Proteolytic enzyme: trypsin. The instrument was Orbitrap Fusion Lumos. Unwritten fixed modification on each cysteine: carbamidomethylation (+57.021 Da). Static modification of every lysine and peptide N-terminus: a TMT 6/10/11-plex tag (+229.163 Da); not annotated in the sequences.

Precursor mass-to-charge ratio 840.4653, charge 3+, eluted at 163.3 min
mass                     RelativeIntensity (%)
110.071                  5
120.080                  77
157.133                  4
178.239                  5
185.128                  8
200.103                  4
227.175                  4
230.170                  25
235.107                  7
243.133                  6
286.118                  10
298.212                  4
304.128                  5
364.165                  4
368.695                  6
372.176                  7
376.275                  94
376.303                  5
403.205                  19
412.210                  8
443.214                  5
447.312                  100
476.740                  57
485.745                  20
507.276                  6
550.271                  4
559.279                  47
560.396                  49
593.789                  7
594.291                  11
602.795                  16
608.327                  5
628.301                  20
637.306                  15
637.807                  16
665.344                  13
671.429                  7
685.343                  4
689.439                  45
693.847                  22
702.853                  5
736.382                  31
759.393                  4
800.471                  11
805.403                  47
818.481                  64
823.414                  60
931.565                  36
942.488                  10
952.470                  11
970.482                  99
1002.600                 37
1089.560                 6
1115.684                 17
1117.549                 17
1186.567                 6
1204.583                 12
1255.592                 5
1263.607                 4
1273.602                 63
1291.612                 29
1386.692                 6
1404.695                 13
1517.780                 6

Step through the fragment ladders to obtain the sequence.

The precursor ion (m/z 840.4653, charge 3+) has a neutral mass of 2518.374 Da.

Start at 19.018 (water plus a proton) and follow the y series from the C-terminus:
y1 376.275: +357.257 = K(+229.16)
y2 447.312: +71.037 = A
y3 560.396: +113.084 = L/I
y4 689.439: +129.043 = E
y5 818.481: +129.042 = E
y6 931.565: +113.084 = L/I
y7 1002.600: +71.035 = A
y8 1115.684: +113.084 = L/I
How far from the last y ion to MH+? 1403.70 = a stretch that the mass alone does not identify

The b-ion series, read from the N-terminus, with a start of 1.007 (one proton):
b ion 507.276: +506.269 = a gap that may be N + Y, after taking off the terminal +229.16 (this step gives no order)
b ion 608.327: +101.051 = T
b ion 665.344: +57.017 = G
b ion 736.382: +71.038 = A
b ion 823.414: +87.032 = S
b ion 970.482: +147.068 = F
b ion 1117.549: +147.067 = F
b ion 1204.583: +87.034 = S
b ion 1291.612: +87.029 = S
b ion 1404.695: +113.083 = L/I
b ion 1517.780: +113.085 = L/I

Sequence with mass gaps: <506.269>TGASFFSSLLALEELAK. L = Leu or Ile.

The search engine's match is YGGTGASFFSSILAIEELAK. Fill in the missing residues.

506.269: [TMT6plex]-YGG, 506.269 by calculation
The peptide's calculated mass is 2518.372 Da.

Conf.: firm
Fragment assignments:
447.312,y2
970.482,b8
376.275,y1
120.080,Imm-F
818.481,y5
1273.602,b11-H2O
823.414,b7
560.396,y3
805.403,b7-H2O
689.439,y4
1002.600,y7
931.565,y6
736.382,b6
1291.612,b11
230.170,tag ion
1117.549,b9
1115.684,y8
665.344,b5
1404.695,b12
1204.583,b10
800.471,y5-H2O
952.470,b8-H2O
942.488,a8
185.128,int. LA
671.429,y4-H2O
372.176,int. IEE
235.107,int. SF
1517.780,b13
1186.567,b10-H2O
1386.692,b12-H2O
507.276,b3
1089.560,a9
243.133,int. IE
443.214,int. AIEE
608.327,b4
298.212,int. ILA
227.175,int. IL
157.133,int. LA-CO